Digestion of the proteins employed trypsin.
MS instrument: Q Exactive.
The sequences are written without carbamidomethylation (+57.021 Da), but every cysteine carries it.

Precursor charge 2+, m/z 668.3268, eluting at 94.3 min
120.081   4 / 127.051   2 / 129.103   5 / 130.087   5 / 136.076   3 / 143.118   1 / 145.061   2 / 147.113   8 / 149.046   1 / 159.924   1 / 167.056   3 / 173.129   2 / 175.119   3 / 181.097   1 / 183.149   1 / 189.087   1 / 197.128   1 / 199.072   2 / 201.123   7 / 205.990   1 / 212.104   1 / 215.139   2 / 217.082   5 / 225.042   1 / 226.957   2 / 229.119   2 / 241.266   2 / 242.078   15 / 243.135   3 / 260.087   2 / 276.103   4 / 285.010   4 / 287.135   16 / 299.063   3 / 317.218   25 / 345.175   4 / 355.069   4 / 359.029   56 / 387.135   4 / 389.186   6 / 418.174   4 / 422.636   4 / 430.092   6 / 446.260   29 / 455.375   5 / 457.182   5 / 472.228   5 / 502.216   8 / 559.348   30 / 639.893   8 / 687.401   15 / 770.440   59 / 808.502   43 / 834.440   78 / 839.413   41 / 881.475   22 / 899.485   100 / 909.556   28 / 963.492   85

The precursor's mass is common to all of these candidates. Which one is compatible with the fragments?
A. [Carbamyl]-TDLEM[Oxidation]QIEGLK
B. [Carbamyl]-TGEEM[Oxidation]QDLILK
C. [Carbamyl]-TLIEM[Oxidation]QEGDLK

Choice A ([Carbamyl]-TDLEM[Oxidation]QIEGLK). Matches (b and y ions) = 10 for A, 2 for B and 3 for C.

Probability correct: 0.85
Peak annotations: 129.103: y1-H2O; 130.087: y1-NH3; 145.061: b1; 147.113: y1; 242.078: b2-H2O; 260.087: b2; 317.218: y3; 345.175: a3; 389.186: internal M[Oxidation]QI; 446.260: y4; 502.216: b4; 559.348: y5; 687.401: y6; 770.440: y7-CH4SO; 834.440: y7; 899.485: y8-CH4SO; 963.492: y8